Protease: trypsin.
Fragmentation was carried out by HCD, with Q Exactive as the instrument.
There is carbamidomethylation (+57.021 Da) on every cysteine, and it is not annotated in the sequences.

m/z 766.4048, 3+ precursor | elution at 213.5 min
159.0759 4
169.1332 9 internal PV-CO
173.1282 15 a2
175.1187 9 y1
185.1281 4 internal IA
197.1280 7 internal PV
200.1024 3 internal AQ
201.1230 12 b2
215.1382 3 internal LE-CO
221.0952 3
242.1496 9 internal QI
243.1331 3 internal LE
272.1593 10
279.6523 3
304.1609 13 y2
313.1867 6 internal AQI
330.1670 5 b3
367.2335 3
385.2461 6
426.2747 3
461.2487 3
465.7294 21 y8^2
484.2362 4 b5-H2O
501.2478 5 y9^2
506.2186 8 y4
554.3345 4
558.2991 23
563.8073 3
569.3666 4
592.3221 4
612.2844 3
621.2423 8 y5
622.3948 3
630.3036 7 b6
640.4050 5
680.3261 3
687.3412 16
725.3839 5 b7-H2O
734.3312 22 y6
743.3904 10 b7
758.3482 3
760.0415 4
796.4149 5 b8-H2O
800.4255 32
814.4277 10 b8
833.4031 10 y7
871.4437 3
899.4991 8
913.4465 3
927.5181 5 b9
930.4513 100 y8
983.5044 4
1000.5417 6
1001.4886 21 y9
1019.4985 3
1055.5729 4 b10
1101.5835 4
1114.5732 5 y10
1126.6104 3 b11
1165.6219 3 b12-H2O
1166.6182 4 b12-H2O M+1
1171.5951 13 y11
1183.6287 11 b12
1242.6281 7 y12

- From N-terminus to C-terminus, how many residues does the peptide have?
  Residue count: 22.

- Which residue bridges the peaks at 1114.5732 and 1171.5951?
  The interval measures 57.0219 and matches glycine (G), residue mass 57.0215.

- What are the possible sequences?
  1. SLETAQIALQAGLAPVLDSDER 99%

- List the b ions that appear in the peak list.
  b2, b3, b6, b7, b8, b9, b10, b11 and b12.

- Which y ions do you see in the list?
  y1, y2, y4, y5, y6, y7, y8, y9, y10, y11 and y12.

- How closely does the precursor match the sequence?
  Computed m/z 766.4043, giving +0.7 ppm error.